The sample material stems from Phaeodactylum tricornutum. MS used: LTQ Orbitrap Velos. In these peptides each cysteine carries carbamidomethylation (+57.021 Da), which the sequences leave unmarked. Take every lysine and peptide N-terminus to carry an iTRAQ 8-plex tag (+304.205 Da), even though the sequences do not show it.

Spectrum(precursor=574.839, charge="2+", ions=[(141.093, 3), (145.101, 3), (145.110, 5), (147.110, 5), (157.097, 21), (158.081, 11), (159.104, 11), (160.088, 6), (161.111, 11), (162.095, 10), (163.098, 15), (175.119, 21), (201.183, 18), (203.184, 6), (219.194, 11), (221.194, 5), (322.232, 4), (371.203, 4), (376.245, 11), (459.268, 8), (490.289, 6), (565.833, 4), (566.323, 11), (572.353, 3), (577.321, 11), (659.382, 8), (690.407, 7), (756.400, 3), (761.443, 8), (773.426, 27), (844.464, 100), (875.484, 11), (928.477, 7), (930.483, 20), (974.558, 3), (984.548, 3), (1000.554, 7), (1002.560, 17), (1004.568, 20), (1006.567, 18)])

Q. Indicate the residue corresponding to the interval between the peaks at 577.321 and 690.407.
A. A difference of 113.086 is observed; it matches leucine or isoleucine (L/I), residue mass 113.084.

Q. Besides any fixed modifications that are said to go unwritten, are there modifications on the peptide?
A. None to report.

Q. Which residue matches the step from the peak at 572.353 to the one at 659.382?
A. Between the peaks lies a gap of 87.029, matching serine (S), for which the residue mass is 87.032.

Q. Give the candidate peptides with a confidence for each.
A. ANSIANVR
Confidence: very strong

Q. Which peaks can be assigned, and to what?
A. 175.119 = y1, 371.203 = y3-NH3, 376.245 = b1, 459.268 = y4, 490.289 = b2, 565.833 = precursor-H2O++, 566.323 = precursor-NH3++, 572.353 = y5, 577.321 = b3, 659.382 = y6, 690.407 = b4, 756.400 = y7-NH3, 761.443 = b5, 773.426 = y7, 875.484 = b6, 974.558 = b7